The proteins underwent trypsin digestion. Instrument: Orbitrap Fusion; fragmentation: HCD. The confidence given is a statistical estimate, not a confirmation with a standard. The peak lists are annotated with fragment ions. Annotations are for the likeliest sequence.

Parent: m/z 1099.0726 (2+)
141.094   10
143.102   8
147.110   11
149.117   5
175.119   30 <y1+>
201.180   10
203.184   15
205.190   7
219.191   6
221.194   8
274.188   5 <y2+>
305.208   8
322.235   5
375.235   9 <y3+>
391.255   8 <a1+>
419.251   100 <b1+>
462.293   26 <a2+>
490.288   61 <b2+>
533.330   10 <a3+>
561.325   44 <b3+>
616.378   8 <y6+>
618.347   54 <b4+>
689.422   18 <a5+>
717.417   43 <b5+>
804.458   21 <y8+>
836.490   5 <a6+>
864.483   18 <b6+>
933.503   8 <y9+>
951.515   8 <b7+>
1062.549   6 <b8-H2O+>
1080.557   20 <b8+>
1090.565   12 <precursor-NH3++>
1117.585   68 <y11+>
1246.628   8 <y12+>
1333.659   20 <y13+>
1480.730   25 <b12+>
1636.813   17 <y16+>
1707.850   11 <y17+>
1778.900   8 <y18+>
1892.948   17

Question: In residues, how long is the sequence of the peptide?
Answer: 19 amino acid residues.

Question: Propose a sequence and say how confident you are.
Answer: [iTRAQ8plex]-NAAGVFSEPSESTGAITVR
Probability: 99%

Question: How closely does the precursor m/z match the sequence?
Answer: Calculation gives m/z 1099.0737, hence an error of -1.0 ppm.